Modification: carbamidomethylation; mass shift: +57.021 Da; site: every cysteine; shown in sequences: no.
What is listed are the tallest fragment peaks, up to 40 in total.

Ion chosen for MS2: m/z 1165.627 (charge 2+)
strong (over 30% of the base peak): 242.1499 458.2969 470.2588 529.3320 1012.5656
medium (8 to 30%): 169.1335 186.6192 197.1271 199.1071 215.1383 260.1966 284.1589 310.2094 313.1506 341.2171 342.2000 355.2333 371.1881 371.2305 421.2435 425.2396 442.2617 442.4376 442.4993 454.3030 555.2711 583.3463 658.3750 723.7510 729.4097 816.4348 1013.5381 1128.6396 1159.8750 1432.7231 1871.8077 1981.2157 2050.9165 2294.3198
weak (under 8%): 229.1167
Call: GALVEILTTGFSEPVSAEAPTIK (0.99)
PTMs: none
Molecular formula: C105H172N24O35
Calculated mass: 2329.2417 Da
Matched intensity: 67%
Bonds covered: 12 of 22
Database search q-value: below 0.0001
Source protein: HTH cro/C1-type domain-containing protein (HMPREF9195_02266, A0AA87TE20)
Fragment assignments: 260.1966: y2 +IK; 458.2969: y4 +PT; 529.3320: y5 +A; 658.3750: y6 +E; 729.4097: y7 +A; 816.4348: y8 +S; 1012.5656: y10 +PV; 1432.7231: y14; 242.1499: b3 +GAL; 341.2171: b4 +V; 470.2588: b5 +E; 583.3463: b6 +I; 442.2617: a5; 169.1335: PV-CO internal; 197.1271: PV internal; 199.1071: PT internal; 215.1383: LT internal; 229.1167: VE internal; 284.1589: PVS internal; 342.2000: LVE internal

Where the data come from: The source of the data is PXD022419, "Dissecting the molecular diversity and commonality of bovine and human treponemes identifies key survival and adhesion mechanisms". The protease used was trypsin. The instrument was Q Exactive.